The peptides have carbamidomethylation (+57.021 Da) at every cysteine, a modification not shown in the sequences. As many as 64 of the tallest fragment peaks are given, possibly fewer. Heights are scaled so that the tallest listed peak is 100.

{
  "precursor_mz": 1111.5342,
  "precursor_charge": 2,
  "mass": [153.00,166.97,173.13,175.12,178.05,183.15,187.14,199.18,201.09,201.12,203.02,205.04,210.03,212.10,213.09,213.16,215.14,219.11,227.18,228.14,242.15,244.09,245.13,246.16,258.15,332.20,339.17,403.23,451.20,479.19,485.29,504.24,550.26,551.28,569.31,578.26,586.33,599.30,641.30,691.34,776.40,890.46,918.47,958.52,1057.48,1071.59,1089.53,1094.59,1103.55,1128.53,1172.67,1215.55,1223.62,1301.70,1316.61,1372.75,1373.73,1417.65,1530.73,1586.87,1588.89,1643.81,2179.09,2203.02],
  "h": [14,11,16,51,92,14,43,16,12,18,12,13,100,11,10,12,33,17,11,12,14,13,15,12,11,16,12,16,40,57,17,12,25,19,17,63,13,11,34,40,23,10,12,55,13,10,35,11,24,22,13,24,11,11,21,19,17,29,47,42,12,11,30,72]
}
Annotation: 175.12 y1 +R, 246.16 y2 +A, 504.24 y4 +EE, 641.30 y5 +H, 1057.48 y9, 1128.53 y10 +A, 1215.55 y11 +S, 1316.61 y12 +T, 1417.65 y13 +T
Plausible peptides:
  QFGIIVM[+15.9949]TTSAGIMDHEEAR (strong)
PTMs: oxidation on M7
Chemical formula: C94H152N26O32S2
Calculated mass: 2221.0507 Da
Explained intensity: 14%
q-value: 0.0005
Protein match: Uncharacterized protein (CHLRE_05g234637v5, A8JE07)
Protein positions: 98-117
Taxon: Chlamydomonas reinhardtii
Precursor neutral mass: 2221.054 Da

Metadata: The study covers Chlamydomonas reinhardtii and Saccharomyces cerevisiae. Yeast grown in full glucose medium, glass-bead lysis, GFP-Trap pull-down, on-bead trypsin digest, C18 stage tips; 30 cm C18 column, 90 min gradient, Q Exactive HF, data-dependent top15 HCD. Sample details: material: cell lysate; medium: full medium with 2% glucose; extract: GFP-Trap co-immunoprecipitation, on-bead tryptic digest. The proteins were cleaved with trypsin. Instrument used: Q Exactive HF. Processing: isotope clusters collapsed and converted to charge 1; other peaks left as measured.